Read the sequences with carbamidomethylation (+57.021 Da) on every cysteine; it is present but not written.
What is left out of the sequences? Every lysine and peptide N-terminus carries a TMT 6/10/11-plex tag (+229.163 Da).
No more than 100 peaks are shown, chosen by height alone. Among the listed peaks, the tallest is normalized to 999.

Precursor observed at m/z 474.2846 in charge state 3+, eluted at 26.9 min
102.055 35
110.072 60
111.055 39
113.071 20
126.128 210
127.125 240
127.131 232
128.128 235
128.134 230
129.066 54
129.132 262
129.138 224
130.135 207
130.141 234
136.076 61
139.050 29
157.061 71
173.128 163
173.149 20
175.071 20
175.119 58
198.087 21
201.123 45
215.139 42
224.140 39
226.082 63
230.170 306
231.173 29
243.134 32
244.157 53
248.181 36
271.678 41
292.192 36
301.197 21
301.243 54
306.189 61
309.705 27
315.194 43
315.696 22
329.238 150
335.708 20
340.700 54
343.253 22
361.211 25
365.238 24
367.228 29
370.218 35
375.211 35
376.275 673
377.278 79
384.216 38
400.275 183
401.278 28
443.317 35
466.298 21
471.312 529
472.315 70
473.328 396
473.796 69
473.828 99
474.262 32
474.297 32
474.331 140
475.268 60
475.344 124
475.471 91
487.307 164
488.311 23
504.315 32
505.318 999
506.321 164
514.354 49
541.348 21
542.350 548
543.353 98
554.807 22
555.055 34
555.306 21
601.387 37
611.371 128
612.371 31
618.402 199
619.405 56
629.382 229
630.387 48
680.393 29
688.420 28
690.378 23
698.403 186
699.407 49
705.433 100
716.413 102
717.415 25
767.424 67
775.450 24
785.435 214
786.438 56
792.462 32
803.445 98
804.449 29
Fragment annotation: y(1) +K 376.28 | y(2) +E 505.32 | y(3) +L 618.40 | y(3)++ 309.71 | y(4) +S 705.43 | y(5) +S 792.46 | b(1) +V 329.24 | b(2) +A 400.28 | b(3) +A 471.31 | b(4) +A 542.35 | b(5) +S 629.38 | b(6) +S 716.41 | b(7) +S 803.45 | y(2)-H2O 487.31 | y(2)-H2O++ 244.16 | b(5)-H2O 611.37 | b(6)-H2O 698.40 | b(7)-H2O 785.44 | a(1) 301.24 | a(3) 443.32 | a(4) 514.35 | a(5) 601.39 | a(6) 688.42 | a(7) 775.45 | SS-H2O internal 157.06 | SL-CO internal 173.13 | SS internal 175.07 | SL internal 201.12 | LE-CO internal 215.14 | LE internal 243.13 | imm E 102.06 | tag ion 230.17 | reporter 126.13 | reporter 127.13 | reporter 127.13 | reporter 128.13 | reporter 128.13 | reporter 129.13 | reporter 129.14 | reporter 130.14 | reporter 130.14 | tag ion M+1 231.17 | y(1) M+1 377.28 | b(2) M+1 401.28 | b(3) M+1 472.32 | y(2)-H2O M+1 488.31 | y(2) M+1 506.32 | b(4) M+1 543.35 | b(5)-H2O M+1 612.37 | y(3) M+1 619.41 | b(5) M+1 630.39 | b(6)-H2O M+1 699.41 | b(6) M+1 717.42 | b(7)-H2O M+1 786.44 | b(7) M+1 804.45
ID: VAAASSSLEK
Confidence: 0.99
Modifications: only the fixed ones | Elemental formula: C56[13C]8H111N13[15N]2O20 | Monoisotopic mass: 1419.8339 Da | Precursor mass error: -1.3 ppm | Share of listed intensity explained: 78% | Bond coverage: 9 of 9 | From protein: Skeletal muscle actin 1 (ActSK1, A0A0B5J9E4) | Protein positions: 230-239 | Termini: one end was not made by the enzyme | Stretches of unproven order: none

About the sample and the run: The sample derives from Eriocheir sinensis. Androgenic glands ground in liquid nitrogen, sonicated in lysis buffer, proteins digested; peptides likely fractionated and analysed by LC-MS/MS on a Q Exactive HF. Conditions of this sample: material: androgenic gland. Proteolysis was carried out with trypsin. Which instrument and fragmentation? Q Exactive HF and HCD.